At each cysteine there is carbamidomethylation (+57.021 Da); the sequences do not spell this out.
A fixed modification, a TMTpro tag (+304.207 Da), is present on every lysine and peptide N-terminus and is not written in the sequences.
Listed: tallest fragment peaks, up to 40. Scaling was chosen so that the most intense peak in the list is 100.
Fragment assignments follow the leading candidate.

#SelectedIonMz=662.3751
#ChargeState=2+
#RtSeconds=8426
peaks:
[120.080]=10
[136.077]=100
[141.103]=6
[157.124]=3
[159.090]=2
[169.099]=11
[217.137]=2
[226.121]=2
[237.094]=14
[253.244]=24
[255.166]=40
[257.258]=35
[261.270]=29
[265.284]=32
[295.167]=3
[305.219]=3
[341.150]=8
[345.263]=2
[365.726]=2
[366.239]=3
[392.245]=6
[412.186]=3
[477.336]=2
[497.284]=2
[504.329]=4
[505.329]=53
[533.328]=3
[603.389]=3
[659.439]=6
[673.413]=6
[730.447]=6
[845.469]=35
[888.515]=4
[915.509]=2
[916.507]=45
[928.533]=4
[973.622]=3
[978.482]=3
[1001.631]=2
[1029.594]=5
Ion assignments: 295.17 y2; 392.25 b1; 505.33 b2; 673.41 b4; 730.45 b5; 845.47 b6; 916.51 b7; 1029.59 b8; 477.34 a2; 888.52 a7; 141.10 PA-CO internal; 169.10 PA internal; 226.12 PAG internal; 412.19 PAGDA internal; 136.08 imm Y
What it could be:
  SLPAGDALYL - near certain, 99%
Molecular formula: C55[13C]7H99N11[15N]2O18 | Error: -3.8 ppm | Protein's organism: Cricetulus griseus | Stretches of unproven order: P3-A4, Y9-L10

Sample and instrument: Source organism: Cricetulus griseus. Experimental condition: run type: fraction series; strain: CHO-K1 GS; material: cells; extract: tryptic peptides, high pH reversed-phase fraction; fraction: fraction 2. Proteins were cut into peptides with trypsin. MS/MS acquired on timsTOF Pro.